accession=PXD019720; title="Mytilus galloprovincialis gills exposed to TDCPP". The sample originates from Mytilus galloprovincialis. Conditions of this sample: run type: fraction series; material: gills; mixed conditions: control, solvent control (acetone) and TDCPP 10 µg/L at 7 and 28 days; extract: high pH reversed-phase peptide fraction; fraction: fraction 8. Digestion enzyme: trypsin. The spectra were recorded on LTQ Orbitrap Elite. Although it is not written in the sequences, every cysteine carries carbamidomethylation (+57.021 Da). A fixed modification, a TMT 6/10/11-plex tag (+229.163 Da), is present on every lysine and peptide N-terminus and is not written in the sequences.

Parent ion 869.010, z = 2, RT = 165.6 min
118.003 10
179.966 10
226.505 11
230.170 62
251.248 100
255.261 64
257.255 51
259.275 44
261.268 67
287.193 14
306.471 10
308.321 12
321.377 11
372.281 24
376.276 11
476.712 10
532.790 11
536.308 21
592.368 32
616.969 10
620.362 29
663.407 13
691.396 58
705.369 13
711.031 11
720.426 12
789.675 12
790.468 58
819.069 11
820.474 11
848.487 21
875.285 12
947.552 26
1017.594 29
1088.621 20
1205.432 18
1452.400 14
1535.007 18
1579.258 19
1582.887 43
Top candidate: GIGYAVVQALCK
Reliability: 99%
Modifications: only the fixed ones; Formula: C73[13C]8H135N17[15N]2O20S; Calculated monoisotopic mass: 1736.0061 Da; Cleavages seen: 9 of 11; Neutral mass: 1736.005 Da; Residues the ladder does not order: I2-Y4
Interpreted peaks:
118.003 10 none
179.966 10 none
226.505 11 none
230.170 62 intact tag
251.248 100 none
255.261 64 none
257.255 51 none
259.275 44 none
261.268 67 none
287.193 14 b1
306.471 10 none
308.321 12 none
321.377 11 none
372.281 24 a2
376.276 11 y1
476.712 10 none
532.790 11 none
536.308 21 y2
592.368 32 a4
616.969 10 none
620.362 29 b4
663.407 13 a5
691.396 58 b5
705.369 13 none
711.031 11 none
720.426 12 y4
789.675 12 none
790.468 58 b6
819.069 11 none
820.474 11 none
848.487 21 y5
875.285 12 none
947.552 26 y6
1017.594 29 b8
1088.621 20 b9
1205.432 18 none
1452.400 14 none
1535.007 18 none
1579.258 19 none
1582.887 43 none